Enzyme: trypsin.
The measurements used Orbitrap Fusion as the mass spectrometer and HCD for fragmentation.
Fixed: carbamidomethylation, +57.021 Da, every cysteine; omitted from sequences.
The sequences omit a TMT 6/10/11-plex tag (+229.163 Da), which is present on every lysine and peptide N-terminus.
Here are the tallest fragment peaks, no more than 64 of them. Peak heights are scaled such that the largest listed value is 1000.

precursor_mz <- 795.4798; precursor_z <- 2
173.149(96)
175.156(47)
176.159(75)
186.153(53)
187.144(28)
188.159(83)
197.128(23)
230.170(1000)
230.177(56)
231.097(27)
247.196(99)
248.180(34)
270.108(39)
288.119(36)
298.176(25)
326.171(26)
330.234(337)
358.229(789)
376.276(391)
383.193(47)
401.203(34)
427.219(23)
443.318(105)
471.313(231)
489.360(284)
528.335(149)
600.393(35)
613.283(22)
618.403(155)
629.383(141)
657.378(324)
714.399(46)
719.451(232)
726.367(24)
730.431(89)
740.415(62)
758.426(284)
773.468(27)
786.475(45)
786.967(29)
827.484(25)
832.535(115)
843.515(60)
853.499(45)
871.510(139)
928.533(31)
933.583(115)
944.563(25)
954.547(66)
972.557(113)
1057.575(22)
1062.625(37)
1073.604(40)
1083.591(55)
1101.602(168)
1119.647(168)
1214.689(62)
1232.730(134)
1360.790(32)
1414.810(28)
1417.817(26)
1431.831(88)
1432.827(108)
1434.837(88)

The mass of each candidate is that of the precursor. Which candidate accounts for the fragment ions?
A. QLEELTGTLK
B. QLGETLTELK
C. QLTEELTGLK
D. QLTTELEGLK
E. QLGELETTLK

B (QLGETLTELK). A count of matched b and y ions gives 8 for A, 18 for B, 8 for C, 8 for D and 12 for E.

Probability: 0.99
Interpreted peaks:
mz,ion
376.276,y1
489.360,y2
618.403,y3
719.451,y4
832.535,y5
933.583,y6
1062.625,y7
1119.647,y8
1232.730,y9
358.229,b1
471.313,b2
528.335,b3
657.378,b4
758.426,b5
871.510,b6
972.557,b7
1101.602,b8
1214.689,b9
600.393,y3-H2O
740.415,b5-H2O
853.499,b6-H2O
954.547,b7-H2O
1083.591,b8-H2O
330.234,a1
443.318,a2
629.383,a4
730.431,a5
843.515,a6
944.563,a7
1073.604,a8
786.475,precursor-H2O²⁺
786.967,precursor-NH3²⁺
231.097,internal ET
270.108,internal GET-H2O
288.119,internal GET
401.203,internal LGET
230.170,intact tag